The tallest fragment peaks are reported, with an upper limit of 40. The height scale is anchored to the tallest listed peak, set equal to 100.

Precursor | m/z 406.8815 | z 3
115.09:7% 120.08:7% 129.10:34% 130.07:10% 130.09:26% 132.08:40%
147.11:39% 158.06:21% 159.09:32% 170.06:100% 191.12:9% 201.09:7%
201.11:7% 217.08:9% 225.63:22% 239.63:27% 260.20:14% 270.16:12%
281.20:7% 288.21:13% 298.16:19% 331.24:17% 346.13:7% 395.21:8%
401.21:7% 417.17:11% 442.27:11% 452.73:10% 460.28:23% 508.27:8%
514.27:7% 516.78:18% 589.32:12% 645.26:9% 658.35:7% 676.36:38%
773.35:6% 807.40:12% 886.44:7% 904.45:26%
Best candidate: WKPMSEEAIK - 99%
Modifications: none
Matched intensity: 58%
Organism: Homo sapiens
Ions assigned: 129.10 y1-H2O, 130.09 y1-NH3, 147.11 y1, 159.09 Imm-W, 201.09 internal EA, 217.08 internal SE, 260.20 y2, 298.16 b2-NH3, 331.24 y3, 346.13 internal SEE, 395.21 b3-NH3, 401.21 prec-NH3^3, 417.17 internal SEEA, 442.27 y4-H2O, 452.73 y8^2, 460.28 y4, 508.27 y9-NH3^2, 516.78 y9^2, 589.32 y5, 645.26 internal PMSEEA, 658.35 y6-H2O, 676.36 y6, 807.40 y7, 886.44 y8-H2O, 904.45 y8

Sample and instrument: Organism: Homo sapiens. Digested with trypsin. Ions fragmented via HCD.